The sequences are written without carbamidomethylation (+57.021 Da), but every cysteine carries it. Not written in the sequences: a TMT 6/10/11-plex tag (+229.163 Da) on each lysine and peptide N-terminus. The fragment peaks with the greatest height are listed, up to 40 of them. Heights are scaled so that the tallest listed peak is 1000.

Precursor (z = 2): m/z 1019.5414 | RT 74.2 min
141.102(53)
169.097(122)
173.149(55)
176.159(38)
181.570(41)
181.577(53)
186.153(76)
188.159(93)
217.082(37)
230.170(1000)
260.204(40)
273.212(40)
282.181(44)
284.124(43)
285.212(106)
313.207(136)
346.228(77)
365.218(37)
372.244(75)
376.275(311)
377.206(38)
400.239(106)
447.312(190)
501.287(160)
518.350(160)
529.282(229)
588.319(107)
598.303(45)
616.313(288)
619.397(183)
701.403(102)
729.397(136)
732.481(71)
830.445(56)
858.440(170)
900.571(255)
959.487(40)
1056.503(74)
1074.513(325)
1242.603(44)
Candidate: M[Oxidation]SESLETDPAITAAK [0.99]
Formula: C81[13C]8H150N18[15N]2O31S
Calculated monoisotopic mass: 2037.0706 Da
Error: -1.1 ppm
Backbone bonds with an ion: 7 of 14
Source protein: Ras-related protein Rab-3C (Rab3c, P62823)
Location: 195-209
Taxon: Mus musculus
Precursor neutral mass: 2037.068 Da
Peaks accounted for:
- tag ion, 230.170
- b8-CH4SO, 1074.513
- y1, 376.275
- b4-CH4SO, 616.313
- y7, 900.571
- b3-CH4SO, 529.282
- y2, 447.312
- y4, 619.397
- b6-CH4SO, 858.440
- y3, 518.350
- b5-CH4SO, 729.397
- b2-CH4SO, 400.239
- y5, 732.481
- internal PAI, 282.181
- b10-CH4SO, 1242.603
- internal DPA, 284.124
- b7-CH4SO, 959.487
- b1, 377.206

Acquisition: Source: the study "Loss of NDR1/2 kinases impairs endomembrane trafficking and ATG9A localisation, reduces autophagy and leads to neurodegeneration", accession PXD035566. Species sampled: Mus musculus. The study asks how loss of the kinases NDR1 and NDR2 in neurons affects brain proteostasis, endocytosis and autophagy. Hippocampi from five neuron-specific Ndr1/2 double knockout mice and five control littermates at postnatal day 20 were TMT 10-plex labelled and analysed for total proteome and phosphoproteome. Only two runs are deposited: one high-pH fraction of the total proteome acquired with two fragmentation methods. Hippocampus lysis, trypsin digestion, TMT 10-plex labelling, pooling, C18 cleanup, sequential TiO2/Fe-NTA phosphoenrichment (flow-through for total proteome), high-pH reversed-phase fractionation; DDA on Orbitrap Eclipse with HCD MS2 or SPS MS3. Recorded for this sample: strain: C57BL/6J background; material: hippocampus; time: postnatal day 20; extract: total proteome (phospho-enrichment flow-through), high-pH reversed-phase fraction; tmt mix: 5 control and 5 Ndr1/2 double knockout hippocampi; fraction: high-pH fraction 4. Protease for the digest: trypsin. Acquired on Orbitrap Eclipse with HCD.